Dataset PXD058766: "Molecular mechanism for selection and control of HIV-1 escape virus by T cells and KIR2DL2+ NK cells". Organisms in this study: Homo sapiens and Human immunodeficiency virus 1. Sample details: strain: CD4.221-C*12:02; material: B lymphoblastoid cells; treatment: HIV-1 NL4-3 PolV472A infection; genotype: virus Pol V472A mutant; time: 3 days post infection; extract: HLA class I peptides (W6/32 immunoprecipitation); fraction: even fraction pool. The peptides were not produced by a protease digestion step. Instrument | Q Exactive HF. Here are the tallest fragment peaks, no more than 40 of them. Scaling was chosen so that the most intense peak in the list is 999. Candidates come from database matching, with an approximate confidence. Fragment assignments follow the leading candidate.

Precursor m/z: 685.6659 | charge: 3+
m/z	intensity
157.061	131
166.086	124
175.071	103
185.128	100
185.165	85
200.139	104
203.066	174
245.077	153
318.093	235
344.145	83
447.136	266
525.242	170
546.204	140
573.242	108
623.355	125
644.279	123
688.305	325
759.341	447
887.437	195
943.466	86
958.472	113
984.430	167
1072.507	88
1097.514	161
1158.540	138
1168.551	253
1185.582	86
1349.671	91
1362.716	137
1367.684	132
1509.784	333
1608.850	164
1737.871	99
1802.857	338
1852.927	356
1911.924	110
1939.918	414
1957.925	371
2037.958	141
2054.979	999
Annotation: {"525.242": "y5", "688.305": "y6 +Y", "759.341": "y7 +A", "887.437": "y8 +K", "958.472": "y9 +A", "1362.716": "y12 +KYL", "1509.784": "y13 +F", "1608.850": "y14 +V", "1852.927": "y16 +DE", "203.066": "b2 +SD", "318.093": "b3 +D", "447.136": "b4 +E", "546.204": "b5 +V", "984.430": "b8 +FKY", "1097.514": "b9 +L", "1168.551": "b10 +A", "1367.684": "b12 +KA", "1802.857": "b16", "1939.918": "b17 +H", "1349.671": "b12-H2O", "175.071": "a2", "1911.924": "a17", "2054.979": "precursor", "185.128": "int(LA)", "200.139": "int(AK)", "245.077": "int(DE)", "344.145": "int(DEV)"}
Peptide call: SDDEVFKYLAKAYASNHP (0.99)
Calculated monoisotopic mass: 2053.9745 Da
Precursor mass error: +0.7 ppm
Intensity explained: 79%
Bonds covered: 13 of 17
Taxon: Homo sapiens
Residues the ladder does not order: S1-D2, K7-Y8, A14-N16